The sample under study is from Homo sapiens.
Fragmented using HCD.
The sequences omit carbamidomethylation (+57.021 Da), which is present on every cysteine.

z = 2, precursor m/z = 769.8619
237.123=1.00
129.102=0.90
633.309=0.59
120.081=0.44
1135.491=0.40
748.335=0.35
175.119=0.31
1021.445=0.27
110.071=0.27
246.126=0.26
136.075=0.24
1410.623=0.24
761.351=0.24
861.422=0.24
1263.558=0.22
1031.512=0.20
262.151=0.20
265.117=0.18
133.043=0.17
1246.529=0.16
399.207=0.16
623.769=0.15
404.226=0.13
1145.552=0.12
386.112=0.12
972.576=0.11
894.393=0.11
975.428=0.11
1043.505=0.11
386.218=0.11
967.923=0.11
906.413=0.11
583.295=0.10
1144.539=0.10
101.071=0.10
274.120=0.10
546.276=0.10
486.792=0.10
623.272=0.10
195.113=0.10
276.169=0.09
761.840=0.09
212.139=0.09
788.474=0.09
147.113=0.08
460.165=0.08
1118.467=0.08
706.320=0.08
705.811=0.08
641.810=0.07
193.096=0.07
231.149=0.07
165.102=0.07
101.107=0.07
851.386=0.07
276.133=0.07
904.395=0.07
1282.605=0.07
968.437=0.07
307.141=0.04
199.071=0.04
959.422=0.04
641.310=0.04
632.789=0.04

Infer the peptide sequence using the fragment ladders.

Precursor: m/z 769.8619; charge: 2+; neutral mass: 1537.709 Da.

For the y series, read from the C-terminus and start from water plus a proton (19.018):
y1 175.119: +156.101 = R
y2 262.151: +87.032 = S
y3 399.207: +137.056 = H
y4 546.276: +147.069 = F
y5 633.309: +87.033 = S
y6 748.335: +115.026 = D
y7 861.422: +113.087 = L/I
y8 1021.445: +160.023 = C(+57.02)
y9 1135.491: +114.046 = N
y10 1263.558: +128.067 = Q
y11 1410.623: +147.065 = F
Last y ion to MH+: 128.09 = K

For the b series, read from the N-terminus and start from a proton (1.007):
b2 276.169: +275.162 = a gap that could be F + K
b3 404.226: +128.057 = Q
b ion 906.413: +502.187 = a gap, not read here

The assignment is KFQNCIDSFHSR, and calculation gives its mass as 1537.710 Da. Telling L from I takes more than these masses.

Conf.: 99%
Fragment ions: 633.309 is y5, 120.081 is imm F, 1135.491 is y9, 748.335 is y6, 175.119 is y1, 1021.445 is y8, 110.071 is imm H, 246.126 is internal CI-CO, 1410.623 is y11, 761.351 is parent-NH3 2+, 861.422 is y7, 1263.558 is y10, 262.151 is y2, 133.043 is imm C(cam), 1246.529 is y10-NH3, 399.207 is y3, 623.769 is y10-NH3 2+, 404.226 is b3, 975.428 is b8-H2O, 386.218 is b3-H2O, 906.413 is b7, 101.071 is imm Q, 274.120 is internal CI, 546.276 is y4, 623.272 is y10-H2O 2+, 276.169 is b2, 1118.467 is y9-NH3, 706.320 is y11 2+ isotope, 705.811 is y11 2+, 101.107 is a1, 276.133 is internal FQ